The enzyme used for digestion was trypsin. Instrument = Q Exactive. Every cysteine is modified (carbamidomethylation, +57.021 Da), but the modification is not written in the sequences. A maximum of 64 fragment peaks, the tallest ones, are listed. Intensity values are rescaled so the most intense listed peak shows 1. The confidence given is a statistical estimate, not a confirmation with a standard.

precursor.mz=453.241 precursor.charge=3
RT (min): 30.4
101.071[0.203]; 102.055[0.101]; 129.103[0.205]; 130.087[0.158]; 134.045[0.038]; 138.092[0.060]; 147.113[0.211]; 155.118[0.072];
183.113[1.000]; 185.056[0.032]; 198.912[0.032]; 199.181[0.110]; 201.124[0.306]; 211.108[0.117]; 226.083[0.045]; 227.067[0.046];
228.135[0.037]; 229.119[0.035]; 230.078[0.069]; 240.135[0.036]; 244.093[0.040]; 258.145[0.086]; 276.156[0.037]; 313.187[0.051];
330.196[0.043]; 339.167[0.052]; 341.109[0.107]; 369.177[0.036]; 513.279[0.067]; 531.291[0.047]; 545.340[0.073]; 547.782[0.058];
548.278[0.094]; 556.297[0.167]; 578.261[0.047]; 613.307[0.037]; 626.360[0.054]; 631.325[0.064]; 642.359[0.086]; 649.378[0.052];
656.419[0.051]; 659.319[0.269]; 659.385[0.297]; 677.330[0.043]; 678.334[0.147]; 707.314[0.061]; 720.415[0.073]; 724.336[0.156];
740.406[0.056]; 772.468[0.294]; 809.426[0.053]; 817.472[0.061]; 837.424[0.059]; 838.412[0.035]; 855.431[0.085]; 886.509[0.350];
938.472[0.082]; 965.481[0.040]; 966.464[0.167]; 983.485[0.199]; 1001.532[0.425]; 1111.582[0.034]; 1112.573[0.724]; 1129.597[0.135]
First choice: EVQDNLNRLEK
Probability correct: 99%
Monoisotopic mass: 1356.6997 Da
Cleavages seen: 8 of 10
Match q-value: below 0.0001
Protein: Pyruvate, phosphate dikinase (ppdK, A0A0B7GVS2)
Protein positions: 70-80
Interpreted peaks:
1112.573,y9-NH3
1001.532,y8
886.509,y7
201.124,a2
659.385,y5
772.468,y6
147.113,y1
129.103,y1-H2O
101.071,immonium Q
556.297,y9-H2O²⁺
130.087,y1-NH3
1129.597,y9
211.108,b2-H2O
102.055,a1
642.359,y5-NH3
258.145,y2-H2O
545.340,y4
230.078,int DN
513.279,int NRLE
339.167,b3-H2O
330.196,y5²⁺
244.093,int QD
228.135,int VQ
276.156,y2
229.119,b2
1111.582,y9-H2O